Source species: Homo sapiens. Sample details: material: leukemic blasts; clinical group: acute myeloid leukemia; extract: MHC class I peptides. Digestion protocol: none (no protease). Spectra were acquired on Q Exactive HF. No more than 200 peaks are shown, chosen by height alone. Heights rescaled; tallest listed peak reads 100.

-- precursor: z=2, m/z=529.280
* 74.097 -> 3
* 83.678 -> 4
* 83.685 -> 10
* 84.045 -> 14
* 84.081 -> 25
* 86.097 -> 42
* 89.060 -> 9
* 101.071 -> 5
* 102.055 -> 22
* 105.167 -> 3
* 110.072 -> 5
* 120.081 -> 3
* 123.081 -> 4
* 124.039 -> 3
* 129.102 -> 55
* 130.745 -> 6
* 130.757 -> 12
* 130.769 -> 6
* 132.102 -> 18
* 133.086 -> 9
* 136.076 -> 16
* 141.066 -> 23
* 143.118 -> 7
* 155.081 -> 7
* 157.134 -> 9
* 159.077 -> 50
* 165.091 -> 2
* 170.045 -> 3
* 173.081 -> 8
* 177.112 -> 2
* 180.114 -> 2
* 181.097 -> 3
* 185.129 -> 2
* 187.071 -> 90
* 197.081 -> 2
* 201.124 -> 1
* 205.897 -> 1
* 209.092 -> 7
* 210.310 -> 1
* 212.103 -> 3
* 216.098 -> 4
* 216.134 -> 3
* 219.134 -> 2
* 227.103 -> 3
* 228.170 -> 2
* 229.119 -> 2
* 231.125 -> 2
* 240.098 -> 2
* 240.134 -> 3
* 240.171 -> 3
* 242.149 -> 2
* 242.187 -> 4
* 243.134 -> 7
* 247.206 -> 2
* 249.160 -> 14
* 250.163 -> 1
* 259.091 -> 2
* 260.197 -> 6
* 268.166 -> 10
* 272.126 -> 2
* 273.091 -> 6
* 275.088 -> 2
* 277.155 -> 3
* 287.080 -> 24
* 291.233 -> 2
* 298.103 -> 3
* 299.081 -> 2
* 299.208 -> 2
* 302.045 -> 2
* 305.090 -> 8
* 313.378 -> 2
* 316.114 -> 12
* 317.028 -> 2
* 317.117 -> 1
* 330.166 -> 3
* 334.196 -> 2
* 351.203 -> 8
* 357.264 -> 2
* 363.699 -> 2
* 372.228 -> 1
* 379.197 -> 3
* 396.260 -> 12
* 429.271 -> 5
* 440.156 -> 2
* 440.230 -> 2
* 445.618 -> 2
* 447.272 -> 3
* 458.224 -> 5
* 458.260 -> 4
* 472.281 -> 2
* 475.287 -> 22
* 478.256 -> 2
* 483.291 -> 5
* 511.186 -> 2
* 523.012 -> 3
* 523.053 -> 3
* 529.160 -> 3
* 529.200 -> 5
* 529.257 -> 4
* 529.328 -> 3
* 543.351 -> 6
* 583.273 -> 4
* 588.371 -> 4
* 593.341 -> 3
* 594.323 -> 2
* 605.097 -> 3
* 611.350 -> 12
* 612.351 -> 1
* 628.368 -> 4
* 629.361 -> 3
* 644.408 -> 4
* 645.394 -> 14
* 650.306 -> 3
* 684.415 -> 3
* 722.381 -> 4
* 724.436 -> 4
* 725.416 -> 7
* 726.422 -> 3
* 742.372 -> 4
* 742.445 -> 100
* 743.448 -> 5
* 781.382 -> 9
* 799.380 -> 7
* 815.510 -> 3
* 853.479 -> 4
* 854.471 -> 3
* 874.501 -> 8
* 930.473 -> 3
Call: GEEPGIKSQL
ID confidence: confident
Other contenders: n/a
PTMs: none; Explained intensity: 55%; Cleavages seen: 6 of 9; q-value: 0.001; From protein: Immediate early response 3-interacting protein 1 (IER3IP1, Q9Y5U9); Location: 43-52; Taxon: Homo sapiens; Precursor neutral mass: 1056.545 Da
Fragment assignments: immonium E-H2O = 84.045, immonium K-NH3 = 84.081, immonium L/I = 86.097, immonium Q = 101.071, immonium E = 102.055, y1 = 132.102, int PG = 155.081, a2 = 159.077, b2 = 187.071, int EP-H2O = 209.092, int SQ = 216.098, int KS = 216.134, int EP = 227.103, y2-H2O = 242.149, int IK = 242.187, y2-NH3 = 243.134, int EE = 259.091, int PGI = 268.166, b3-H2O = 298.103, int GIK = 299.208, b3 = 316.114, b3 M+1 = 317.117, y3-NH3 = 330.166, int PGIK = 396.260, y4-NH3 = 458.260, y4 = 475.287, int PGIKS = 483.291, b6 = 583.273, y5 = 588.371, int PGIKSQ = 611.350, int PGIKSQ M+1 = 612.351, y6-NH3 = 628.368, y6 = 645.394, y7-H2O = 724.436, y7-NH3 = 725.416, y7-NH3 M+1 = 726.422, y7 = 742.445, y7 M+1 = 743.448, y8-H2O = 853.479